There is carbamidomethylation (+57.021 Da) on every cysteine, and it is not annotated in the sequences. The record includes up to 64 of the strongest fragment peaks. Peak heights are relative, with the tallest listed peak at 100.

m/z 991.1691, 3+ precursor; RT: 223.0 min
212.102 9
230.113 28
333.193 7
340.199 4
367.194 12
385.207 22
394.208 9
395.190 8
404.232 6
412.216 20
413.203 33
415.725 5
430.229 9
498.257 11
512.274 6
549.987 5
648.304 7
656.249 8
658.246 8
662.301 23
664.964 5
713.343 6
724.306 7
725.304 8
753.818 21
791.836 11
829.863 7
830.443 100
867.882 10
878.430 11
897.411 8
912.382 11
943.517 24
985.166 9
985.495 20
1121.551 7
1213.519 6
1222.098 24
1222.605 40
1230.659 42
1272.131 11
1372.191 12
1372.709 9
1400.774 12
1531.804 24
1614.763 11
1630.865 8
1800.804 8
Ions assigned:
333.193 → y2
404.232 → y3
367.194 → y6^2+
830.443 → y7
415.725 → y7^2+
943.517 → y8
1230.659 → y11
1400.774 → y13
1531.804 → y14
1630.865 → y15
1222.098 → y22^2+
230.113 → b2
430.229 → b4
212.102 → b2-H2O
412.216 → b4-H2O
413.203 → b4-NH3
512.274 → b5-NH3
713.343 → b7-H2O
662.301 → b12-H2O^2+
985.166 → precursor-H2O^3+
985.495 → precursor-NH3^3+
498.257 → internal PSLEA
1222.605 → y22^2+ isotope
First choice: QTSLVSDGETWHVMGISSLLPSLEAWK - 90%
Modifications: none | Formula: C133H207N33O42S | Mass error: +1.9 ppm | Matched intensity: 67% | Cleavages seen: 12 of 26 | Source protein: D-3-phosphoglycerate dehydrogenase (PHGDH, O43175) | Protein positions: 496-522 | Species: Homo sapiens | Stretches of unproven order: Q1-T2, S3-L4, S6-H12, G15-I16, S17-L19, S22-E24, W26-K27

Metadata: Material from Homo sapiens was analysed. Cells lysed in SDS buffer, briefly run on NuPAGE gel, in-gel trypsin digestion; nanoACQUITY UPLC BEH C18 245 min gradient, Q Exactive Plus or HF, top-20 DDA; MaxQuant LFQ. Experimental condition: material: cultured cells; medium: RPMI 1640 with 10% fetal calf serum. Precursor fragmentation: HCD.